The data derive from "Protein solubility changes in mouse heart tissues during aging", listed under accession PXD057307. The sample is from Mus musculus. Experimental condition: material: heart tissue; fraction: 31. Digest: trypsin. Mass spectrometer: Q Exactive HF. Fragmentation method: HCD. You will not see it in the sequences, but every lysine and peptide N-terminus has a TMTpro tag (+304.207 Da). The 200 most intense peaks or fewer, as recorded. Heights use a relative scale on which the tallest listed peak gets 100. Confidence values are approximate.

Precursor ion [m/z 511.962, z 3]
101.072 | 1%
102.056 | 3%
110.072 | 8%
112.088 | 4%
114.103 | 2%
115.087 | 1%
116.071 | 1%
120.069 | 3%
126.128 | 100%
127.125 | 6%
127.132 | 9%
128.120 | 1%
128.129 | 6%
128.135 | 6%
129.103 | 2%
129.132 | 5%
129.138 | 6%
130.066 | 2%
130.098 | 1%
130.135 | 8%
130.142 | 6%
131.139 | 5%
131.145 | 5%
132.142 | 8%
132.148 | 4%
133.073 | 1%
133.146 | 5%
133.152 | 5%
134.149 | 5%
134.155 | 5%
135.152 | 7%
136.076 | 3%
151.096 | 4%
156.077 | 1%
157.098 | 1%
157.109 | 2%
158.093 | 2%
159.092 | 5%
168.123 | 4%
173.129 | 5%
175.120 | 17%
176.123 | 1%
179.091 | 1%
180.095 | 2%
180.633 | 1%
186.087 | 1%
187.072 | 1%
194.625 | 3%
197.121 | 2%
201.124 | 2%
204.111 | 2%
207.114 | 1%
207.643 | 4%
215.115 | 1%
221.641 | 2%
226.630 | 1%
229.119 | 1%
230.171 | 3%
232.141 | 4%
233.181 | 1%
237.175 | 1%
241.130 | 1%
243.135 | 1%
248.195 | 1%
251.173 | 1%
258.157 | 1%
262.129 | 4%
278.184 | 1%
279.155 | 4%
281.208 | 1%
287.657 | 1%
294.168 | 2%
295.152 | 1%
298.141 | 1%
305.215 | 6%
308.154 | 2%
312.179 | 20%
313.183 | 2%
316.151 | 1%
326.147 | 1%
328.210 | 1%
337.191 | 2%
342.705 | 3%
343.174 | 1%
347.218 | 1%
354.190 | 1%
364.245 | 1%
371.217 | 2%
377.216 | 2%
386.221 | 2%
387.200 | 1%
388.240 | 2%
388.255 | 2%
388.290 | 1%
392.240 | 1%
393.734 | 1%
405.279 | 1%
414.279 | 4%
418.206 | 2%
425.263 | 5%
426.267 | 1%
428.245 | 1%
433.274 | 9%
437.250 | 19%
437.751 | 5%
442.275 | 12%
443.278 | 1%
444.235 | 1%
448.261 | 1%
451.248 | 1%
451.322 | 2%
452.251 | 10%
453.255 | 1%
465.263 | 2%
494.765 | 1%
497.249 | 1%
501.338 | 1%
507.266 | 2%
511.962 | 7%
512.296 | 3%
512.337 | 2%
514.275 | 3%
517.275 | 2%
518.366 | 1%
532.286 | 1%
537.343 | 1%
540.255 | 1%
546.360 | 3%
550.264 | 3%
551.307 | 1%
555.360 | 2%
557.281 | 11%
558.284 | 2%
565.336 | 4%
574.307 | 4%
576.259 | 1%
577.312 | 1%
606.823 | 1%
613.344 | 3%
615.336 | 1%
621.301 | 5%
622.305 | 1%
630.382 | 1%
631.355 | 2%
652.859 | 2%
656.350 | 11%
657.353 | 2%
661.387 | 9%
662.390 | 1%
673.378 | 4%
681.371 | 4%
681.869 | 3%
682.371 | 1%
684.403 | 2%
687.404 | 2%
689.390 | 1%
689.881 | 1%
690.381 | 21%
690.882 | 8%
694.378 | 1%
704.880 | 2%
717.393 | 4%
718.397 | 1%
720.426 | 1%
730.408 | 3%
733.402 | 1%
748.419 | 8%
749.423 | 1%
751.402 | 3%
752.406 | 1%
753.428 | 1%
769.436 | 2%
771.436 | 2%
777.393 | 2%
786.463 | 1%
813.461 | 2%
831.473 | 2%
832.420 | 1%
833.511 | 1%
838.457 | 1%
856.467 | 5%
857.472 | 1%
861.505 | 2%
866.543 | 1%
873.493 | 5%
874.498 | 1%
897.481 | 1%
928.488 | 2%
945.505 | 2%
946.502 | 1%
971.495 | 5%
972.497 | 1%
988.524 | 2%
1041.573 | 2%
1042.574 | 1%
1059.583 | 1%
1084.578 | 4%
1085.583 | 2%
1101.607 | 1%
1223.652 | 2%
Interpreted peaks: 126.128 (reporter) | 437.250 (y8++) | 175.120 (y1+) | 557.281 (y5-NH3+) | 656.350 (y6-NH3+) | 661.387 (b3+) | 127.132 (reporter) | 433.274 (b1+) | 130.135 (reporter) | 748.419 (b4+) | 132.142 (reporter) | 511.962 (prec+++) | 135.152 (reporter) | 130.142 (reporter) | 127.125 (reporter) | 128.135 (reporter) | 128.129 (reporter) | 129.138 (reporter) | 305.215 (whole tag) | 129.132 (reporter) | 133.146 (reporter) | 134.155 (reporter) | 134.149 (reporter) | 131.139 (reporter) | 131.145 (reporter) | 133.152 (reporter) | 856.467 (y8-NH3+) | 971.495 (y9-NH3+) | 437.751 (y8++ isotope) | 873.493 (y8+) | 132.148 (reporter) | 574.307 (y5+) | 232.141 (y2+) | 1084.578 (y10-NH3+) | 112.088 (immonium R-NH3) | 673.378 (y6+) | 512.296 (prec+++ isotope) | 730.408 (b4-H2O+) | 546.360 (b2+) | 194.625 (y3++) | 102.056 (immonium E) | 158.093 (y1-NH3+) | 157.109 (y1-H2O+) | 371.217 (y3-NH3+) | 988.524 (y9+) | 657.353 (y6-NH3+ isotope) | 769.436 (y7-NH3+) | 558.284 (y5-NH3+ isotope) | 337.191 (y6++) | 1085.583 (y10-NH3+ isotope) | 861.505 (b5+) | 388.240 (y3+) | 405.279 (a1+) | 316.151 (int. LDS) | 1101.607 (y10+) | 720.426 (a4+) | 749.423 (b4+ isotope) | 101.072 (immonium Q) | 972.497 (y9-NH3+ isotope) | 494.765 (y9++) | 786.463 (y7+) | 298.141 (int. LDS-H2O) | 857.472 (y8-NH3+ isotope) | 551.307 (y10++) | 393.734 (y7++) | 518.366 (a2+) | 343.174 (int. GER) | 428.245 (y8-H2O++) | 874.498 (y8+ isotope) | 833.511 (a5+) | 215.115 (y2-NH3+) | 662.390 (b3+ isotope) | 287.657 (y5++) | 176.123 (y1+ isotope)
Putative peptide: QLDSIVGERGR, probability 99%
Calculated mass: 1532.8595 Da | Share of listed intensity explained: 57% | Backbone bonds with an ion: 9 of 10 | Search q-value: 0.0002